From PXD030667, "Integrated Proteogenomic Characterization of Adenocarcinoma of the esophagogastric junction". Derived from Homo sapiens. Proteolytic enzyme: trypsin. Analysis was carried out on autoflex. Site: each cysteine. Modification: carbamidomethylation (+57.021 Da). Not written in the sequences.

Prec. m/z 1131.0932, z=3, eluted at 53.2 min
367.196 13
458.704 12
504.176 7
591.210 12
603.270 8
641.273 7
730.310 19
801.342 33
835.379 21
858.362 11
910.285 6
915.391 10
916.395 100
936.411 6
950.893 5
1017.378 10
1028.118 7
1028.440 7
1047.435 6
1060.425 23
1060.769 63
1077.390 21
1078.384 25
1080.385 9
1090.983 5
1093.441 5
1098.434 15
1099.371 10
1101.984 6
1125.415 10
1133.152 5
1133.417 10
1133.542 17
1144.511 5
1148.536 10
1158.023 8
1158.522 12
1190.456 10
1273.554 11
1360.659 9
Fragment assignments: y5+ (603.270), y8+ +PSE (916.395), y8++ (458.704), y10+ +DL (1144.511), y11+ +E (1273.554), y13++ +GE (730.310), y15++ +PL (835.379), b4+ (504.176), b5+ +S (591.210), b7+ +PL (801.342), b8+ +G (858.362), b9+ +G (915.391), prec-H3PO4+++ (1098.434), prec-NH3+++ (1125.415), int. PLGEED (641.273)
Candidate: MQEDSPLGGGS[Phospho]S[Phospho]GEDDPLGEEDLPSEEDSPR
Certainty: 0.90
PTMs: phosphorylation on S11 and phosphorylation on S12 | Chemical formula: C129H201N35O66P2S | Error: -1.9 ppm | Backbone bonds with an ion: 11 of 30 | Source protein: Carbonic anhydrase 9 (CA9, Q16790) | Measured neutral mass: 3390.258 Da